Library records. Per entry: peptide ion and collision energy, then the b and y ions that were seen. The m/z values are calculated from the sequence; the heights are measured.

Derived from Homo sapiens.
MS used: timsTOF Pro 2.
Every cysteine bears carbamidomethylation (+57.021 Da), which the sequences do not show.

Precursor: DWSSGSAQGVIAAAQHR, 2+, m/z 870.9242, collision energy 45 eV
1439.735 <0.40>(y15) 1352.703 <0.44>(y14) 1265.671 <0.45>(y13) 1121.617 <0.64>(y11)
1088.501 <0.43>(b11) 1050.580 <0.39>(y10) 975.417 <0.60>(b10) 922.522 <0.65>(y9)
865.500 <1.00>(y8) 819.327 <0.88>(b8) 766.432 <0.81>(y7) 691.268 <0.58>(b7)
653.348 <0.61>(y6) 620.231 <0.64>(b6) 582.311 <0.83>(y5) 533.199 <0.61>(b5)
511.274 <0.48>(y4) 476.178 <0.45>(b4) 440.236 <0.76>(y3) 389.146 <0.56>(b3)
302.114 <0.74>(b2)

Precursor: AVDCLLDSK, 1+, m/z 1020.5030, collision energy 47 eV
850.398 <0.79>(y7) 787.365 <1.00>(b7) 735.371 <0.38>(y6) 672.339 <0.42>(b6)
575.340 <0.81>(y5) 559.254 <0.17>(b5) 462.256 <0.65>(y4)

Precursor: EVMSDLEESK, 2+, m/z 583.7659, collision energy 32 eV
1037.482 <0.53>(y9) 938.414 <0.32>(y8) 807.373 <1.00>(y7) 720.341 <0.88>(y6)
605.314 <0.64>(y5) 492.230 <0.69>(y4)

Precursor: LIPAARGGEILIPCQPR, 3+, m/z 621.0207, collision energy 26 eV
996.566 <0.12>(y8) 874.485 <0.55>(y16++) 865.489 <0.26>(b9) 817.943 <1.00>(y15++)
769.417 <0.09>(y14++) 698.380 <0.23>(y12++) 620.329 <0.62>(y11++) 591.819 <0.38>(y10++)
563.308 <0.20>(y9++) 560.261 <0.31>(y4) 546.332 <0.37>(b11++) 340.216 <0.02>(b7++)
227.175 <0.29>(b2)

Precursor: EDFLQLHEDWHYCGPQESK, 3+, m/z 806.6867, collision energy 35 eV
1535.622 <0.20>(y12) 1127.500 <0.27>(b9) 1092.958 <0.63>(b17++) 968.414 <0.21>(y8)
957.415 <0.35>(y15++) 915.881 <0.42>(b14++) 893.386 <0.50>(y14++) 836.844 <0.55>(y13++)
807.355 <1.00>(b12++) 805.351 <0.14>(y7) 768.315 <0.90>(y12++) 746.372 <0.25>(b6)
703.793 <0.43>(y11++) 646.280 <0.30>(y10++) 645.320 <0.22>(y6) 633.288 <0.13>(b5)
588.299 <0.30>(y5) 505.229 <0.23>(b4) 484.711 <0.41>(y8++) 392.145 <0.28>(b3)
363.187 <0.15>(y3) 245.077 <0.39>(b2) 234.145 <0.20>(y2)

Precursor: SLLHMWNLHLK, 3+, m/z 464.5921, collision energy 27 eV
941.503 <0.61>(y7) 810.462 <1.00>(y6) 768.386 <0.70>(b6) 624.383 <0.74>(y5)
596.326 <0.40>(y9++) 582.307 <0.68>(b5) 539.784 <0.43>(y8++) 510.340 <0.06>(y4)
451.266 <0.32>(b4) 397.256 <0.50>(y3) 260.197 <0.73>(y2)

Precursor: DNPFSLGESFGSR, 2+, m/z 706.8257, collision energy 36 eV
1183.574 <0.34>(y11) 1086.521 <0.23>(y10) 939.453 <0.29>(y9) 852.421 <0.61>(y8)
739.337 <1.00>(y7) 682.315 <0.20>(y6) 553.273 <0.36>(y5) 327.130 <0.17>(b3)
262.151 <0.20>(y2)

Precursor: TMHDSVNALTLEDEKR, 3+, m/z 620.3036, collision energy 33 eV
1188.622 <0.47>(y10) 1074.579 <0.41>(y9) 1070.494 <0.34>(b10) 1003.542 <0.30>(y8)
969.446 <0.29>(b9) 890.458 <1.00>(y7) 856.362 <0.53>(b8) 813.908 <0.36>(y14++)
789.410 <0.36>(y6) 785.325 <0.72>(b7) 687.865 <0.29>(y12++) 676.326 <0.92>(y5)
671.282 <0.70>(b6) 592.292 <0.42>(b11++) 572.213 <0.39>(b5) 547.283 <0.58>(y4)
537.793 <0.62>(y9++) 502.275 <0.42>(y8++) 485.181 <0.59>(b4) 445.733 <0.51>(y7++)
432.257 <0.59>(y3) 428.685 <0.72>(b8++) 395.209 <0.46>(y6++) 393.166 <0.51>(b7++)
370.154 <0.33>(b3) 303.214 <0.36>(y2)

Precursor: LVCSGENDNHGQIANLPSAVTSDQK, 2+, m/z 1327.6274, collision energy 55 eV
1528.797 <0.51>(y15) 1343.717 <1.00>(y13) 1126.458 <0.52>(b10) 932.468 <0.77>(y9)
677.346 <0.94>(y6) 578.278 <0.40>(y5) 477.230 <0.94>(y4)

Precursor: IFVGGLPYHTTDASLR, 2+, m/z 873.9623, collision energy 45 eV
1486.765 <0.22>(y14) 1330.675 <0.58>(y12) 1160.569 <0.40>(y10) 1063.517 <0.74>(y9)
900.453 <0.95>(y8) 763.394 <0.98>(y7) 662.347 <0.85>(y6) 587.355 <0.69>(b6)
474.271 <0.78>(b5) 446.272 <1.00>(y4)

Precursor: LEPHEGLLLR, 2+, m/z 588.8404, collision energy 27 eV
1002.562 <0.23>(b9) 934.547 <0.43>(y8) 889.478 <0.20>(b8) 837.494 <0.28>(y7)
776.394 <0.41>(b7) 700.435 <1.00>(y6) 663.310 <0.40>(b6) 606.288 <0.45>(b5)
571.393 <0.40>(y5) 514.371 <0.54>(y4) 401.287 <0.36>(y3) 243.134 <0.41>(b2)

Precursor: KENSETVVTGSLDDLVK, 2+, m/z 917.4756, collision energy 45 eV
1462.764 <0.95>(y14) 1246.689 <0.99>(y12) 1145.641 <0.55>(y11) 1046.573 <0.94>(y10)
988.495 <0.87>(b9) 947.504 <0.67>(y9) 887.447 <0.61>(b8) 846.457 <0.86>(y8)
788.378 <0.62>(b7) 689.310 <0.89>(b6) 588.262 <0.68>(b5) 474.292 <1.00>(y4)
246.181 <0.86>(y2)

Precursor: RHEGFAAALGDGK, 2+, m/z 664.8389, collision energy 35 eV
1125.544 <0.63>(b11) 953.495 <0.35>(b9) 840.411 <0.39>(b8) 698.337 <0.66>(b6)
631.341 <0.89>(y7) 627.300 <0.46>(b5) 489.267 <0.79>(y5) 376.183 <1.00>(y4)